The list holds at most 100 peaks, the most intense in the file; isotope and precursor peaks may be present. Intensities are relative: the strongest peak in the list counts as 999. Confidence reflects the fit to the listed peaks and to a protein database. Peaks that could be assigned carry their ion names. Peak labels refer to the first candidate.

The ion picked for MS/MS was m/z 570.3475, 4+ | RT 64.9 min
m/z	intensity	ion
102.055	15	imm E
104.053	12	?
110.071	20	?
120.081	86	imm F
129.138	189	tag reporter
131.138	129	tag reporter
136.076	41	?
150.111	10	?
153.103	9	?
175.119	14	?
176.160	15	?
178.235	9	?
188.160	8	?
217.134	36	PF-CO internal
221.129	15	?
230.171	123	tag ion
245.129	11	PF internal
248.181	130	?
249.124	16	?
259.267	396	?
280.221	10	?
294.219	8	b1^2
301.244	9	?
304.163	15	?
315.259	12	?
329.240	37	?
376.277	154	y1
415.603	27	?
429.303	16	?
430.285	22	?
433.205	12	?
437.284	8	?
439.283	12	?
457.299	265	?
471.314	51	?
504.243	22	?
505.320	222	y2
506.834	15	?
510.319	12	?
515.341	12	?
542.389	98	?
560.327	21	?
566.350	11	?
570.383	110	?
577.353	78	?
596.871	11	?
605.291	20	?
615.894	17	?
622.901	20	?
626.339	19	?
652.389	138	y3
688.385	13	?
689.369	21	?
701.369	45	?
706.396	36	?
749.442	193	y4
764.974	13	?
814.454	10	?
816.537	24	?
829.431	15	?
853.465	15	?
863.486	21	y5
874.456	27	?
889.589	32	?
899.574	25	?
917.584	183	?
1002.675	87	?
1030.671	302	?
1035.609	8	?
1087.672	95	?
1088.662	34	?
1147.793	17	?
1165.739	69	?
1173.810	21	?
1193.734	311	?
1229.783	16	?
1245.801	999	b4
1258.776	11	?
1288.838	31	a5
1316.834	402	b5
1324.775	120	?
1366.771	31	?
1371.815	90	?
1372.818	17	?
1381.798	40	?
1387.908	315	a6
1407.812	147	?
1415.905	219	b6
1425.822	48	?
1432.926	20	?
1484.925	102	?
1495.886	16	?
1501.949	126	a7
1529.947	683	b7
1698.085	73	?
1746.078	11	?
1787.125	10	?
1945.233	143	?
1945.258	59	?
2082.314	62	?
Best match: [+229.1629]-K[+229.1629]K[+229.1629]WDAVNPFEK[+229.1629] [secure]
PTMs: a TMT 6/10/11-plex tag on the N-terminus, a TMT 6/10/11-plex tag on K1, a TMT 6/10/11-plex tag on K2 and a TMT 6/10/11-plex tag on K11
Calculated monoisotopic mass: 2277.3657 Da
Precursor error: -2.1 ppm
Intensity explained: 50%
Backbone bonds with an ion: 8 of 10
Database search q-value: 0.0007
Organism: Bacillus subtilis
Residues the ladder does not order: K2-D4
Likely interfering peptide: [+229.1629]-GK[+229.1629]TATIYMTFENSK[+229.1629] (4+), giving 577.353 y3, 706.396 y4, 816.537 b4, 853.465 y5, 917.584 b5, 1030.671 b6, 1193.734 b7, 1324.775 b8, 1425.822 b9

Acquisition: Origin (species): Bacillus subtilis PY79. Sample details: strain: PY79; material: mature spores; extract: high pH reversed-phase peptide fraction; fraction: 7. Cleavage enzyme: trypsin. Mass spectrometer: Orbitrap Fusion.